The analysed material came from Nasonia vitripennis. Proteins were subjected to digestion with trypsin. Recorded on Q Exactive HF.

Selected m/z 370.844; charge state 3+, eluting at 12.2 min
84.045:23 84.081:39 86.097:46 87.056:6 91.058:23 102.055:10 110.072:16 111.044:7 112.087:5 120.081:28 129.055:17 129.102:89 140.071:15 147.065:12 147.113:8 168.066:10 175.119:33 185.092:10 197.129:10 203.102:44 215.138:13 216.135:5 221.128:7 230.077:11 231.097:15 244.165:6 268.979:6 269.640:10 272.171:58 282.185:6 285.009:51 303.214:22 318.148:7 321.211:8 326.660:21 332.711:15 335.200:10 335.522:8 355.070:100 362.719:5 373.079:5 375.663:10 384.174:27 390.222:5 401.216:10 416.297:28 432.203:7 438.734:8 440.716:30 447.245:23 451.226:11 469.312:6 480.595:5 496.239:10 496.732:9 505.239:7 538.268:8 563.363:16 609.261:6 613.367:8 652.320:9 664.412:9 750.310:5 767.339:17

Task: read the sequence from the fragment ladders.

Neutral precursor mass: 1109.510 Da, from m/z 370.844 at charge 3+.

y-ion ladder, read starting at the C-terminus, from H2O plus a proton (19.018):
y1 175.119: +156.101 = R
y2 272.171: +97.052 = P
y3 401.216: +129.045 = E
y4 538.268: +137.052 = H
y5 652.320: +114.052 = N
y6 767.339: +115.019 = D
From: last y ion; to: whole peptide (MH+); difference: 343.18 = a gap of unknown composition

That gives {343.18}DNHEPR; these steps do not settle the rest.

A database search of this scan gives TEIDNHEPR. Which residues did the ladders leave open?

The gap of 343.18 is TEI, calculated 343.174.
The peptide's calculated mass is 1109.510 Da.

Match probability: 0.99
Peak identities: 84.045 -> imm E-H2O, 86.097 -> imm L/I, 87.056 -> imm N, 102.055 -> imm E, 110.072 -> imm H, 112.087 -> imm R-NH3, 175.119 -> y1+, 203.102 -> a2+, 231.097 -> b2+, 269.640 -> y4++, 272.171 -> y2+, 318.148 -> y5-NH3++, 326.660 -> y5++, 375.663 -> y6-NH3++, 384.174 -> y6++, 401.216 -> y3+, 432.203 -> y7-NH3++, 440.716 -> y7++, 496.239 -> y8-H2O++, 496.732 -> y8-NH3++, 505.239 -> y8++, 538.268 -> y4+, 652.320 -> y5+, 750.310 -> y6-NH3+, 767.339 -> y6+